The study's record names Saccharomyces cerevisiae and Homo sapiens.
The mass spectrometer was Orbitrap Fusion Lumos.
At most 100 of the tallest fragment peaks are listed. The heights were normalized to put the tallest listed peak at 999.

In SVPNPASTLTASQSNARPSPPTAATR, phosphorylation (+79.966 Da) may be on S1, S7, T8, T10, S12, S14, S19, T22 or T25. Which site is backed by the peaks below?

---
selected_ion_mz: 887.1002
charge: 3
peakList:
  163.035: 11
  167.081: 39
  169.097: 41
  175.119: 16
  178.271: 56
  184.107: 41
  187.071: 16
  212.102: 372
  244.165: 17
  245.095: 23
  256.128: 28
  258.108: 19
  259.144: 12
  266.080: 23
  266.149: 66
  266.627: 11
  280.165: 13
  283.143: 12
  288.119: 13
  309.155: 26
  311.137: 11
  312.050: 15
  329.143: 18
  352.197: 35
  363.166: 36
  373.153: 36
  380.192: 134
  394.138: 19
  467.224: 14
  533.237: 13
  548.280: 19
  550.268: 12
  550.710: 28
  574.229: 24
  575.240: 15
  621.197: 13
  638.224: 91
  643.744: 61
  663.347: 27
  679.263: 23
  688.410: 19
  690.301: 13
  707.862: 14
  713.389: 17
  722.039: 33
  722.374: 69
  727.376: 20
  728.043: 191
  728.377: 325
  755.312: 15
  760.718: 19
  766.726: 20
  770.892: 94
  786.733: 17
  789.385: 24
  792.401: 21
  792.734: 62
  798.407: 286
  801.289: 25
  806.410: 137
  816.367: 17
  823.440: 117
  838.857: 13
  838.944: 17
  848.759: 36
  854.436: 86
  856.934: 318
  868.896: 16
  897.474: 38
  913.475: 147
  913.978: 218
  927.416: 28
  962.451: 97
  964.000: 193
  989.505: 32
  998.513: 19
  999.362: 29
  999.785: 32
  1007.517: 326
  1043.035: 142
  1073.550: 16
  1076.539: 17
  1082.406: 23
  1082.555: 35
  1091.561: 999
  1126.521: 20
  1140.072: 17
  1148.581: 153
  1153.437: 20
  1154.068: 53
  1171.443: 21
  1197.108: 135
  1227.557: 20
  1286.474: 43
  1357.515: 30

The residue carrying it is S1: S(ph)VPNPASTLTASQSNARPSPPTAATR. y20^2 at 1007.517, y22^2 at 1091.561 and y23^2 at 1148.581 can be matched with the modification on S1, but not with it on S7. Fits S1, not T8: y19^2 at 964.000, y20^2 at 1007.517 and y22^2 at 1091.561. Fits S1, not T10: y17^2 at 856.934, y20^2 at 1007.517 and y22^2 at 1091.561.

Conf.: very high, 99%
Peak labels: 175.119 -> y1; 713.389 -> y7; 897.474 -> y9; 663.347 -> y13^2; 727.376 -> y14^2; 770.892 -> y15^2; 806.410 -> y16^2; 856.934 -> y17^2; 913.475 -> y18^2; 964.000 -> y19^2; 1007.517 -> y20^2; 1043.035 -> y21^2; 1091.561 -> y22^2; 1148.581 -> y23^2; 1197.108 -> y24^2; 798.407 -> y24^3; 998.513 -> y20-H2O^2; 1082.555 -> y22-H2O^2; 1140.072 -> y23-NH3^2; 169.097 -> b2-H3PO4; 266.149 -> b3-H3PO4; 380.192 -> b4-H3PO4; 548.280 -> b6-H3PO4; 854.436 -> parent-H3PO4^3; 184.107 -> PN-CO internal; 212.102 -> PN internal; 256.128 -> PAS internal; 283.143 -> NPA internal; 309.155 -> PNP internal; 467.224 -> PNPAS internal; 913.978 -> y18^2 iso1